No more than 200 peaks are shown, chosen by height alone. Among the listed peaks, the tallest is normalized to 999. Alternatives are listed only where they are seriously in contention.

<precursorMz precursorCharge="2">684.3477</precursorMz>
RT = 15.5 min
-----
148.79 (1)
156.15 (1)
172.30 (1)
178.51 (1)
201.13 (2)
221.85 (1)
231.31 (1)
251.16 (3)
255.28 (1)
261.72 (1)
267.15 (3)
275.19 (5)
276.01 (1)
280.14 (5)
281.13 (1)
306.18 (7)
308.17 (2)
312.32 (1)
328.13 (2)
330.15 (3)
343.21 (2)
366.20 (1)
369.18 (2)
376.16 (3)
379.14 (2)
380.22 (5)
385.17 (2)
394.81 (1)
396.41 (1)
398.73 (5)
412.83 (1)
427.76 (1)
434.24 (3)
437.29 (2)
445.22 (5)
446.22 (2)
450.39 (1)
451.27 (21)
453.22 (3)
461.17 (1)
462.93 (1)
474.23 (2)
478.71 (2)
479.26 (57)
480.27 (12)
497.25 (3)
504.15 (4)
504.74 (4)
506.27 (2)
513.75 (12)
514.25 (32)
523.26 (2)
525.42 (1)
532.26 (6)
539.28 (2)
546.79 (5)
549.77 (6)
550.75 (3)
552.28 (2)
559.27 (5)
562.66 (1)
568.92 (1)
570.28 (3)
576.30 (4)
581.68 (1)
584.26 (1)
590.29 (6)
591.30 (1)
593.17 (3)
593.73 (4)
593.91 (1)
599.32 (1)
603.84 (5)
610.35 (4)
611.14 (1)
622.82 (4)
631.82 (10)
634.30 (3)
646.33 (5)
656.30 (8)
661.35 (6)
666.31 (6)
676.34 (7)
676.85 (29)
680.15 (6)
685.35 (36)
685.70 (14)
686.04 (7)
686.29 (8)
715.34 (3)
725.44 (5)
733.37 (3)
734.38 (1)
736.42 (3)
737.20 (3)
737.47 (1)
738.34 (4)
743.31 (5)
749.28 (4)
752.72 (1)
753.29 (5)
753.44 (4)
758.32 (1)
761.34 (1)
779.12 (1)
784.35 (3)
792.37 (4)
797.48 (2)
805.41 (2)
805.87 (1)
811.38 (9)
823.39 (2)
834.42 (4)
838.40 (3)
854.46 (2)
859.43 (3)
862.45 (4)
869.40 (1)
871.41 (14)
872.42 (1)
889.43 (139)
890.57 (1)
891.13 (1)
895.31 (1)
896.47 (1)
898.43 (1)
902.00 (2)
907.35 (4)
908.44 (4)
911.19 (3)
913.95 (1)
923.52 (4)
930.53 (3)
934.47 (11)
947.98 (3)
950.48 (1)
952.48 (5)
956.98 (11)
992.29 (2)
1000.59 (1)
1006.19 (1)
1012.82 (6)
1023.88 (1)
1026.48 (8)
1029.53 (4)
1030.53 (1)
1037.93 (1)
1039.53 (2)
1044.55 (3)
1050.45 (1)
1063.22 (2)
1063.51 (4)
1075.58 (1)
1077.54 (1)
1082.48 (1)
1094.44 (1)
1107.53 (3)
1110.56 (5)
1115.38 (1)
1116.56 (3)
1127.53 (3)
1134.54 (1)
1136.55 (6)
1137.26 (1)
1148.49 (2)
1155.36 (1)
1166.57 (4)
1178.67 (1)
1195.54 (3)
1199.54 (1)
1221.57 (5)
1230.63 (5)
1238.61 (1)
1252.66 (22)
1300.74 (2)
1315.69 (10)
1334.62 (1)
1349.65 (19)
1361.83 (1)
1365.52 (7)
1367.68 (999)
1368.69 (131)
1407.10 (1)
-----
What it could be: {"DLLHPSAAEEASK": "90%"}
Modified residues: none; Chemical formula: C58H94N16O22; Calculated mass: 1366.6729 Da; Cleavages seen: 8 of 12; Observed mass: 1366.681 Da; Order not fixed by the main ion series: P5-A7, A8-E9, A11-S12
Matched peaks: y9^2 445.22 | a4 451.27 | b4 479.26 | b4+i 480.27 | y10-H2O^2 504.74 | y10^2 513.75 | b10-H2O^2 523.26 | b10^2 532.26 | y11^2 570.28 | y6 634.30 | b7 734.38 | y9-H2O 871.41 | y9-H2O+i 872.42 | y9 889.43 | b9 934.47 | y10 1026.48 | b10 1063.51 | b12 1221.57 | y12 1252.66 | prec 1367.68 | prec+i 1368.69

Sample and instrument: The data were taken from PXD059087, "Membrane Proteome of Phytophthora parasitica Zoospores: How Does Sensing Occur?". The biological material was derived from Phytophthora nicotianae. Sample details: material: zoospore flagella membrane fraction; time: zoospore stage; medium: V8 liquid medium, then 2% water agar for 7 days, zoospores released in water; extract: membrane-enriched (Mem-PER), SDS-PAGE gel band in-gel tryptic digest. Digestion protease: trypsin. The mass spectrometer used for acquisition was timsTOF Pro.